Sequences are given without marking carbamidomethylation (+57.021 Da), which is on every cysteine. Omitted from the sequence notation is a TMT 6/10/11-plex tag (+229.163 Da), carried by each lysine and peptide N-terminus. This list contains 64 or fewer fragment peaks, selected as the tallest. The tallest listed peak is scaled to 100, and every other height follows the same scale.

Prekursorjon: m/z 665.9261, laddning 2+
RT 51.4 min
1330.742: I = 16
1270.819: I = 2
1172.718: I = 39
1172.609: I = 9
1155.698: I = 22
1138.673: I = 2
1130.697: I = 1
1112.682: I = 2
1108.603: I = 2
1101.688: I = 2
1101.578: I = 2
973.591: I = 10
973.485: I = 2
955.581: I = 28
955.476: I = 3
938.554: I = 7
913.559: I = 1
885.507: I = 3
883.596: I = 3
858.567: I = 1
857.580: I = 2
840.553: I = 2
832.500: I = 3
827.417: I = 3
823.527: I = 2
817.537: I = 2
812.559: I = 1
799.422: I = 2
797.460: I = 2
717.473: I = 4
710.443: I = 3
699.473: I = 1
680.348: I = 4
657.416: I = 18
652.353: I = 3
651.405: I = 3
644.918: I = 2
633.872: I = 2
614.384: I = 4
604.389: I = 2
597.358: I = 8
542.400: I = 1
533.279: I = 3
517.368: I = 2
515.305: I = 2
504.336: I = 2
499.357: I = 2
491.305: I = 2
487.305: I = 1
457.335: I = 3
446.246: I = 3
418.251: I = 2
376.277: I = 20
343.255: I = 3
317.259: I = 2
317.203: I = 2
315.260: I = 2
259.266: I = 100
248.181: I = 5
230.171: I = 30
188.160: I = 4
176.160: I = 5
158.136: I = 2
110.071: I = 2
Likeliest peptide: IRDIIDK [fairly high, 95%]
Modified residues: only the fixed ones
Formula: C54[13C]8H109N13[15N]2O16
Calculated mass: 1329.8386 Da
Error: -0.7 ppm
Intensity explained: 33%
Bond coverage: 6 of 6
Identified fragments: 230.17 tag ion; 955.58 b6; 376.28 y1; 657.42 precursor-NH3^2; 597.36 b3-NH3; 938.55 b6-NH3; 717.47 y4; 614.38 b3; 710.44 b4-NH3; 832.50 y5; 343.26 b1; 499.36 b2; 491.31 y2; 315.26 a1; 840.55 b5; 604.39 y3; 823.53 b5-NH3; 812.56 a5

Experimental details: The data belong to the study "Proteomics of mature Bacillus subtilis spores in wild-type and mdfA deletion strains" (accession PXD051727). Organism(s): Bacillus subtilis PY79. Sample conditions: strain: PY79; material: mature spores; extract: high pH reversed-phase peptide fraction; fraction: 5. Digestion was done with trypsin. Source instrument: Orbitrap Fusion.